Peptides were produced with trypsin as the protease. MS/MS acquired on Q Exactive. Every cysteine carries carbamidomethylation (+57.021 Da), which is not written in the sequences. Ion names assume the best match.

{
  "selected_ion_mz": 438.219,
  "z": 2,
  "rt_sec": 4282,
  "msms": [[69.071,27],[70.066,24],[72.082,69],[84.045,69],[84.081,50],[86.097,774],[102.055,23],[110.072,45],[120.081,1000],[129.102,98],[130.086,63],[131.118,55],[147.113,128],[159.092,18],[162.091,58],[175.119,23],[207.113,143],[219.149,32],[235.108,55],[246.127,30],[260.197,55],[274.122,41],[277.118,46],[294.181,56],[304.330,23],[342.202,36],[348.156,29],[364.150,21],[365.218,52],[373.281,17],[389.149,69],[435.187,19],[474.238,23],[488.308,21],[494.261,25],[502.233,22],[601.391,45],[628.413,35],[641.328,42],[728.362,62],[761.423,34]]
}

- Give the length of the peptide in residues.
  The peptide has 7 residues.

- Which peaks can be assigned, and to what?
    147.113 y1 +K
  294.181 y2 +F
  365.218 y3 +A
  494.261 y4 +E
  641.328 y5 +F
  728.362 y6 +S
  235.108 b2 +FS
  129.102 y1-18
  130.086 y1-17
  207.113 a2
  277.118 internal FE
  348.156 internal FEA
  364.150 internal SFE
  435.187 internal SFEA
  84.045 Imm-E-18
  84.081 Imm-K-17
  102.055 Imm-E
  120.081 Imm-F

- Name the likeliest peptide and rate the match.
  FSFEAFK
Estimated probability: 0.99

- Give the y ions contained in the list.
  y1, y2, y3, y4, y5 and y6.

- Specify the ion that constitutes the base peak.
  It is Imm-F at m/z 120.081: the immonium ion of phenylalanine.

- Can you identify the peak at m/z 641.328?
  It is y5 at m/z 641.328: the last 5 residues (FEAFK), charge 1+.